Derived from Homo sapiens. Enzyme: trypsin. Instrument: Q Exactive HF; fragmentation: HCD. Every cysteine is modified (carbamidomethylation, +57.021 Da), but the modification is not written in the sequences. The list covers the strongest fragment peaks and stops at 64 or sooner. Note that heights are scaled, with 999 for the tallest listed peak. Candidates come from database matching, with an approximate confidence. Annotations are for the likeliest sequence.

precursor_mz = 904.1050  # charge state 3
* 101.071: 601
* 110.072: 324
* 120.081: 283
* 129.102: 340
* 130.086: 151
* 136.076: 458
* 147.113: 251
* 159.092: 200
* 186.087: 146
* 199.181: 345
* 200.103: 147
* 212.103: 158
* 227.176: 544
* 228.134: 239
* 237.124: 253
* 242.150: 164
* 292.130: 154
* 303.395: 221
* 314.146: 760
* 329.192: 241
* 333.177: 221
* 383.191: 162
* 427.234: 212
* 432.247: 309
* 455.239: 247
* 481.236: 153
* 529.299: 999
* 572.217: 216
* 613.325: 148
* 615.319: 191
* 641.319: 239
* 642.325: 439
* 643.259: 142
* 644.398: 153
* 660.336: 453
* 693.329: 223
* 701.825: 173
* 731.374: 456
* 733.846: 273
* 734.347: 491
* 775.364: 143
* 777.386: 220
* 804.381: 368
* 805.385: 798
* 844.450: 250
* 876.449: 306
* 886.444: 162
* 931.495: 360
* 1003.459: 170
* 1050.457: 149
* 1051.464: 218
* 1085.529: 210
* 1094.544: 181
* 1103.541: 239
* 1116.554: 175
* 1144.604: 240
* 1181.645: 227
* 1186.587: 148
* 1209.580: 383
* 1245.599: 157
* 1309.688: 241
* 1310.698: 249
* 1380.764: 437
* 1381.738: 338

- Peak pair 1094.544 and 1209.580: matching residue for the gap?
  The spacing of 115.036 matches aspartate (D), whose residue mass is 115.027.

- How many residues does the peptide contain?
  Residues: 25.

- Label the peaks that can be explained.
  * 147.113 = y1 +K
* 432.247 = y4 +GEV
* 529.299 = y5 +P
* 660.336 = y6 +M
* 731.374 = y7 +A
* 844.450 = y8 +L
* 931.495 = y9 +S
* 1094.544 = y10 +Y
* 1209.580 = y11 +D
* 615.319 = b6
* 1085.529 = b10
* 1186.587 = b11 +T
* 701.825 = b13++ +DT
* 129.102 = y1-H2O
* 130.086 = y1-NH3
* 642.325 = y6-H2O
* 804.381 = y15-H2O++
* 693.329 = b13-NH3++
* 383.191 = int(PGEV)
* 101.071 = immonium Q
* 110.072 = immonium H
* 120.081 = immonium F
* 136.076 = immonium Y

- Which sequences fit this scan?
  ASQSQLFHSVTDTVDYSLAMPGEVK - 0.99

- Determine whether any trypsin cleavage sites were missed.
  Zero missed sites.

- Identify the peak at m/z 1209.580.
  That's y11 at m/z 1209.580, in other words the last 11 residues (DYSLAMPGEVK), charge 1+.